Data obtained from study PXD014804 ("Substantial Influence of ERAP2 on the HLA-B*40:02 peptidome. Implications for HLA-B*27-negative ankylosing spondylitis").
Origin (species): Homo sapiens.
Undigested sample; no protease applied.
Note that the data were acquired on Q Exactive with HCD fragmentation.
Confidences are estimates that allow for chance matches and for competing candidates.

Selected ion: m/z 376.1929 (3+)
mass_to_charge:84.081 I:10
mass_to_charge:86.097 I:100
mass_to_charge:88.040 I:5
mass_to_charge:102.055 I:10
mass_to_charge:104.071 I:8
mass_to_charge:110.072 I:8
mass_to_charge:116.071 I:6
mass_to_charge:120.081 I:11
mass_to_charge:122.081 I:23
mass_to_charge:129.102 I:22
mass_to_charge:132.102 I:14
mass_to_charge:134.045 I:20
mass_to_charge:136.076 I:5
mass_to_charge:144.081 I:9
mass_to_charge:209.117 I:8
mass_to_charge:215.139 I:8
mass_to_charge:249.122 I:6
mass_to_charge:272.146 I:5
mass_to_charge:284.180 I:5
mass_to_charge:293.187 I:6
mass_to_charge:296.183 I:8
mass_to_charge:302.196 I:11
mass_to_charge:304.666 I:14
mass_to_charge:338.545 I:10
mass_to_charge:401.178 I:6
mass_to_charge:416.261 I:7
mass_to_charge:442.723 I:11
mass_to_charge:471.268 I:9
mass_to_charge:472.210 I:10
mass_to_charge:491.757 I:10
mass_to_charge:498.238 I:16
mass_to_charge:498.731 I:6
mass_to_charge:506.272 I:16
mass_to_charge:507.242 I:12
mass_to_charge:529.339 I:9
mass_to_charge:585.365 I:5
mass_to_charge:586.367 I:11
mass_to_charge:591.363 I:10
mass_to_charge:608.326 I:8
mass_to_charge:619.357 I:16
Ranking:
#1 LEFEHQRAP (99%)
Formula: C50H75N15O15
Monoisotopic mass: 1125.5567 Da
Precursor error: +0.1 ppm
Share of listed intensity explained: 44%
Observed mass: 1125.557 Da
Order taken from the database: F3-E4, Q6-A8
Matched peaks: 86.097 (immonium L/I), 498.238 (y8-H2O^2), 304.666 (y5^2), 507.242 (y8^2), 120.081 (immonium F), 442.723 (y7^2), 102.055 (immonium E), 471.268 (y4), 110.072 (immonium H), 215.139 (a2), 608.326 (y5), 116.071 (y1), 498.731 (y8-NH3^2)